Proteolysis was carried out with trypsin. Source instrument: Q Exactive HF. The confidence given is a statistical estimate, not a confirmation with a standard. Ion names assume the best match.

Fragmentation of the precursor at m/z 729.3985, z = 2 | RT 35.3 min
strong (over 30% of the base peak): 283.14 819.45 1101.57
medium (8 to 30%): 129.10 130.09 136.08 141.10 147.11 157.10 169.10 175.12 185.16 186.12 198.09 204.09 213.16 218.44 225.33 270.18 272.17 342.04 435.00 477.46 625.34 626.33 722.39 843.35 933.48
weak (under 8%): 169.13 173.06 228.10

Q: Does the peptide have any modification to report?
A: Negative.

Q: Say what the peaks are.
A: y1 +R at 175.12; y2 +P at 272.17; y6 at 625.34; y7 +P at 722.39; y8 +P at 819.45; y9 +N at 933.48; y11 +PA at 1101.57; b2 +VL at 213.16; b3 +G at 270.18; a2 at 185.16; internal PA-CO at 141.10; internal PA at 169.10; internal PAN at 283.14

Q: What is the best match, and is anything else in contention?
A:
1. VLGSPANPPPNAAPR: almost certain, 99%

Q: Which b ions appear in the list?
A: b2 and b3.

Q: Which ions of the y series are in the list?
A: y1, y2, y6, y7, y8, y9 and y11.

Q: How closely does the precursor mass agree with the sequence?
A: That is an error of +2.6 ppm, since the calculated m/z is 729.3966.